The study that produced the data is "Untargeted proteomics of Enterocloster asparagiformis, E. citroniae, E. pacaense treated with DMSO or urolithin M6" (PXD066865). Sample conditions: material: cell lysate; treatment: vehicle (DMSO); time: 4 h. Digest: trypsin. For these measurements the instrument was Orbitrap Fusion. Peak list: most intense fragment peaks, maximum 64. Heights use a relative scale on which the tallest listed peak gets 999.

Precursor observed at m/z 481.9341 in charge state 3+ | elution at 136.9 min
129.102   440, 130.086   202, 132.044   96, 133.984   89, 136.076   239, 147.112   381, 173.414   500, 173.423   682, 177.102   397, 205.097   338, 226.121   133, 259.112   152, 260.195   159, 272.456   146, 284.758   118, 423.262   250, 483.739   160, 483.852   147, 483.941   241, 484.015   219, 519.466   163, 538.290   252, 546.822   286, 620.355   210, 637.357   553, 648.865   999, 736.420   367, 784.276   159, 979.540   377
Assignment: FGFLDKVVDYLK (prob. 99%)
PTMs: none
Chemical formula: C71H106N14O18
Mass error: -0.3 ppm
Explained intensity: 64%
Bond coverage: 10 of 11
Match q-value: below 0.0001
Neutral mass: 1442.780 Da
Explained peaks:
  129.102 y1-H2O
  130.086 y1-NH3
  136.076 immonium Y
  147.112 y1
  177.102 a2
  205.097 b2
  260.195 y2
  423.262 y3
  538.290 y4
  546.822 y9^2
  620.355 y10^2
  637.357 y5
  648.865 y11^2
  736.420 y6
  979.540 y8